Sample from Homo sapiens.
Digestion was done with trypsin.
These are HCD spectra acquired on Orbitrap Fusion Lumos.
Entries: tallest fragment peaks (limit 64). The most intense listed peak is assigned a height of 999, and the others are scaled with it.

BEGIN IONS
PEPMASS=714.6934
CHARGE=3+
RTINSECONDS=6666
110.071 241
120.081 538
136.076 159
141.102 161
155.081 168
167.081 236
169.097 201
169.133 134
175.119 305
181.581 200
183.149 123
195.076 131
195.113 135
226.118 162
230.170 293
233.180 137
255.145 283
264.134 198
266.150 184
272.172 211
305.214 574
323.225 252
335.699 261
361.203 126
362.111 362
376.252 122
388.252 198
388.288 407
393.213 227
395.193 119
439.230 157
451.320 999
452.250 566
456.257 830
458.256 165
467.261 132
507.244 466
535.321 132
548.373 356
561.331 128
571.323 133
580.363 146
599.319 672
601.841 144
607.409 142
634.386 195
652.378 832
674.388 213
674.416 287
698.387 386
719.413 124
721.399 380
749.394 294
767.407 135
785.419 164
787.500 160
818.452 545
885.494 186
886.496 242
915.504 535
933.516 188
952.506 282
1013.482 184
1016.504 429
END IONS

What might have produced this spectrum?
1. [TMTpro]-M[Oxidation]FVSSSGLPPS[Phospho]PVPSPR 0.99

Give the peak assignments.
120.08: immonium F
175.12: y1
195.11: internal PP
255.15: y2-NH3
272.17: y2
305.21: cleaved tag
361.20: y7-H3PO4(2+)
362.11: internal PPS[Phospho]
439.23: y4-NH3
452.25: b1
456.26: y4
458.26: y9-H3PO4(2+)
507.24: y9(2+)
535.32: b2-CH4SO
571.32: a2
599.32: b2
634.39: b3-CH4SO
652.38: y6
698.39: b3
721.40: y7-H3PO4
767.41: b4-H2O
785.42: b4
818.45: y8-H3PO4
915.50: y9-H3PO4
952.51: b7-CH4SO
1013.48: y9
1016.50: b7

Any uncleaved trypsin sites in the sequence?
Count: 0.

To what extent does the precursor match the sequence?
Error +1.4 ppm vs. calculated m/z 714.6924.

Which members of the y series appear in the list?
y1, y2, y4, y6 and y9.